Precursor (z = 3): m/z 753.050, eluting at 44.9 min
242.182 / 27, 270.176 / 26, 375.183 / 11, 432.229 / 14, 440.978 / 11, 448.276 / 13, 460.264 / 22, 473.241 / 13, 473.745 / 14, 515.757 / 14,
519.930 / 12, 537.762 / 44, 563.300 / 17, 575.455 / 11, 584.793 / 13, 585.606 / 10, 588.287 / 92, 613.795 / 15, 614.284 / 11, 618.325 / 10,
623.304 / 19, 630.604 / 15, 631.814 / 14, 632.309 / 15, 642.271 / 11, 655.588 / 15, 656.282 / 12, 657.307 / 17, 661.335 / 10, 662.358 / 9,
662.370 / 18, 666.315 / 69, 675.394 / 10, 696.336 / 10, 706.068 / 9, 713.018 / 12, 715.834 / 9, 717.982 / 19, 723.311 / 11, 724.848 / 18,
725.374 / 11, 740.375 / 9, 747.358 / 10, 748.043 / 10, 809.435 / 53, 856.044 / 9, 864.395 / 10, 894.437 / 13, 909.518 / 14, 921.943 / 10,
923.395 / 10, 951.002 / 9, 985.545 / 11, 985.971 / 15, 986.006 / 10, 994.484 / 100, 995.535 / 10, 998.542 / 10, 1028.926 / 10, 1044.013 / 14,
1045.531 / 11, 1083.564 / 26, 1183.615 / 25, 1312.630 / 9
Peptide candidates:
1. (+57.02)-LVSNHSLHETSSVFVDSLTK 75%
Measured neutral mass: 2256.128 Da
What each peak is:
994.484  y18++
588.287  b10++
666.315  b12-H2O++
809.435  y7
537.762  b9++
242.182  a2
270.176  b2
1183.615  y11
623.304  b11-NH3++
662.370  y6
724.848  b13++
563.300  y5
985.971  y18-NH3++
631.814  b11++
1044.013  y19++
473.745  b8++ isotope
473.241  b8++
448.276  y4
725.374  y13++
375.183  internal TSSV
995.535  y9
1312.630  y12

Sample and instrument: In terms of species, the sample is from Homo sapiens. Sample details: strain: FreeStyle 293-F; material: cells; treatment: vehicle (DMSO); time: 10 min. The sample was digested using trypsin.